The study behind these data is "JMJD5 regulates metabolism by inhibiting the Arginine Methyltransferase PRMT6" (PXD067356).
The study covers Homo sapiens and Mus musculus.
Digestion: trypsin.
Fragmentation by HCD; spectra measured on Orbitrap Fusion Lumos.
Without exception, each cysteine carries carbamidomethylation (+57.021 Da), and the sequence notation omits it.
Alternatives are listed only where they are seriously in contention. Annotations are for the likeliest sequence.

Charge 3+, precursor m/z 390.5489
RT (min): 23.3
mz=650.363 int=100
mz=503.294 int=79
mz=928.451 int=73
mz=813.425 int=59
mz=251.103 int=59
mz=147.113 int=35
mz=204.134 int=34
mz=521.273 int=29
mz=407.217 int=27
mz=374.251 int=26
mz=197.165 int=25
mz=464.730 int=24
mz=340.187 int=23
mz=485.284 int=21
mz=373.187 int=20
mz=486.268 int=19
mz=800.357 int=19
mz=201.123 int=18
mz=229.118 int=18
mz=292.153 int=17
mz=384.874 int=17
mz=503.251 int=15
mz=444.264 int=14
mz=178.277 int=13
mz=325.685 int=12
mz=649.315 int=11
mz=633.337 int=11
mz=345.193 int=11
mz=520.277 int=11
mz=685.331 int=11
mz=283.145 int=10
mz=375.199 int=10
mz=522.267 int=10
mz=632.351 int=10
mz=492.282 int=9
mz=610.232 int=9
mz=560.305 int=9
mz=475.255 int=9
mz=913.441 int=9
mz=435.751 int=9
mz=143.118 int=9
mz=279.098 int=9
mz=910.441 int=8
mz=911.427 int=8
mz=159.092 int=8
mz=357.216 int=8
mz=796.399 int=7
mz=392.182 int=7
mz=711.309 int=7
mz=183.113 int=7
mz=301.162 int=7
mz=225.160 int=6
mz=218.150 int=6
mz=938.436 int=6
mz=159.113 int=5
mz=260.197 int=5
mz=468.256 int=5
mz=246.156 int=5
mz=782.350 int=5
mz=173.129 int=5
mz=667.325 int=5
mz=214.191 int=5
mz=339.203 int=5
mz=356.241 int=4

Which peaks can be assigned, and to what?
y1 147.113 | y2 218.150 | y3 374.251 | y4 503.294 | y5 650.363 | y5++ 325.685 | y6 813.425 | y6++ 407.217 | y7 928.451 | y7++ 464.730 | y8++ 521.273 | b3 357.216 | b4 520.277 | y2-NH3 201.123 | y3-H2O 356.241 | y4-H2O 485.284 | y4-NH3 486.268 | y5-H2O 632.351 | y5-NH3 633.337 | y7-H2O 910.441 | y7-NH3 911.427 | b2-NH3 225.160 | b3-H2O 339.203 | b3-NH3 340.187 | b4-NH3 503.251 | a2 214.191 | a4 492.282 | p-NH3+++ 384.874 | ID internal 229.118 | DY-CO internal 251.103 | DY internal 279.098 | IDY internal 392.182

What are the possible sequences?
KIDYFERAK
Confidence: confident

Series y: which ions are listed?
y1, y2, y3, y4, y5, y6, y7 and y8.

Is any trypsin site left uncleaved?
After K1 and R7; 2 in total.